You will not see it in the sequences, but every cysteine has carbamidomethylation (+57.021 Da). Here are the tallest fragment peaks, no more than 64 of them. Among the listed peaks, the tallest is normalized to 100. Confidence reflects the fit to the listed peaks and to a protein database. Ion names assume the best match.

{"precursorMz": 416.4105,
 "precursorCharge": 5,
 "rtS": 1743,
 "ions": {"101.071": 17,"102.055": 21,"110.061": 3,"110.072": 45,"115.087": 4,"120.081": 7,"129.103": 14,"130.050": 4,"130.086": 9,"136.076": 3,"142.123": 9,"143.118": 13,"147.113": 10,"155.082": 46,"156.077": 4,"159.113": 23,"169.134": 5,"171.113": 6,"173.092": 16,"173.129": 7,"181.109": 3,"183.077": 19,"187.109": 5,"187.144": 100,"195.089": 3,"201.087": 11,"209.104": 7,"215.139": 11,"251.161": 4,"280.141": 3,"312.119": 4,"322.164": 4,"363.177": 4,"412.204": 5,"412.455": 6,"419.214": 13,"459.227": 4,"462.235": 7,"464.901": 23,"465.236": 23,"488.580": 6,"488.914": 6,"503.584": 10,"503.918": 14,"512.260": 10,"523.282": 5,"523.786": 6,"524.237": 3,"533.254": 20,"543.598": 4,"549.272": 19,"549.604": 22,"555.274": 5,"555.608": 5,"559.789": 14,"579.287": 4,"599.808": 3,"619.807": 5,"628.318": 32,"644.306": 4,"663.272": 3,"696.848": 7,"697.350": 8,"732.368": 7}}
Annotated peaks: y1 +H = 156.08, y9^2+ = 599.81, y10^2+ +G = 628.32, y10^3+ = 419.21, y11^2+ +H = 696.85, y11^3+ = 464.90, y12^2+ +A = 732.37, y12^3+ = 488.58, y13^3+ +A = 512.26, y14^3+ +E = 555.27, b2 +TI = 215.14, b8^2+ = 412.20, y10-NH3^2+ = 619.81, a2 = 187.14, int AAH = 280.14, imm E = 102.06, imm H = 110.07, imm Y = 136.08, y11^3+ isotope = 465.24, y12^3+ isotope = 488.91, y14^3+ isotope = 555.61, y11^2+ isotope = 697.35
Top hit: TIEAEAAHGTVTRHYREH (confidence 90%)
Modifications: none
Elemental formula: C88H136N30O29
Mass error: +3.4 ppm
Intensity explained: 46%
From protein: Isocitrate dehydrogenase [NADP], mitochondrial (IDH2, P48735)
Protein positions: 341-358
Measured neutral mass: 2077.016 Da
Order not shown by the fragments: T1-I2, E3-A4, T10-E17

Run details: The sample was sourced from Homo sapiens. Recorded for this sample: method: Q Exactive, LC-MS/MS. The peptide ions were fragmented by HCD.